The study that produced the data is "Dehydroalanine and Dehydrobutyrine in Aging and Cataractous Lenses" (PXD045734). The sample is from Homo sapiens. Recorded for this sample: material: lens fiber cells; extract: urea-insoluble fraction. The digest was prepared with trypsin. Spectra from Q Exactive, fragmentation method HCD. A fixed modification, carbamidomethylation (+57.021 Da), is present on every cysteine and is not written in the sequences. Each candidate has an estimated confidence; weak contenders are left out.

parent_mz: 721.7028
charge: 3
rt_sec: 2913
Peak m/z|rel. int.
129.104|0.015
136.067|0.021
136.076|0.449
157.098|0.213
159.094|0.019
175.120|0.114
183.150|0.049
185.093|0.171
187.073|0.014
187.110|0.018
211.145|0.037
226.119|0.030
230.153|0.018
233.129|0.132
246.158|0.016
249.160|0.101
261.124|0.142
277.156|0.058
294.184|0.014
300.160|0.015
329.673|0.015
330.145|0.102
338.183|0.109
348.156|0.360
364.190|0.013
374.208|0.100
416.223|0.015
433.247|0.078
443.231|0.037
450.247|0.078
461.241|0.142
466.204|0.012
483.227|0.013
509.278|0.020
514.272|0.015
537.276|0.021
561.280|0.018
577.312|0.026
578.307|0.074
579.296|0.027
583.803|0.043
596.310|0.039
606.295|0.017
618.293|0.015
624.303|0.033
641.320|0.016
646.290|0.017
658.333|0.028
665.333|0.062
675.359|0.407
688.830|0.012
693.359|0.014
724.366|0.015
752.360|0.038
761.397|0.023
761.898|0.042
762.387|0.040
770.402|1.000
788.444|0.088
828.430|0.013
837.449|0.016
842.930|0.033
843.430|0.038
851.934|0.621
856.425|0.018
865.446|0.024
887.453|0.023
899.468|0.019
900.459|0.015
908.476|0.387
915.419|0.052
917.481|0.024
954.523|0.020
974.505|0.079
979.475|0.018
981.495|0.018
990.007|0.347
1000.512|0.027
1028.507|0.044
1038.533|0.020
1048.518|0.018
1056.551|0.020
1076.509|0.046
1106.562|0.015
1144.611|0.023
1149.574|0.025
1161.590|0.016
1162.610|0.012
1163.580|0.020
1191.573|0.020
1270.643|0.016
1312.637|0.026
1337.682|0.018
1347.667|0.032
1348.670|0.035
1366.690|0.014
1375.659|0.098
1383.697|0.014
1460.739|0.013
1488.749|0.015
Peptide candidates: no reliable match
Measured neutral mass: 2162.087 Da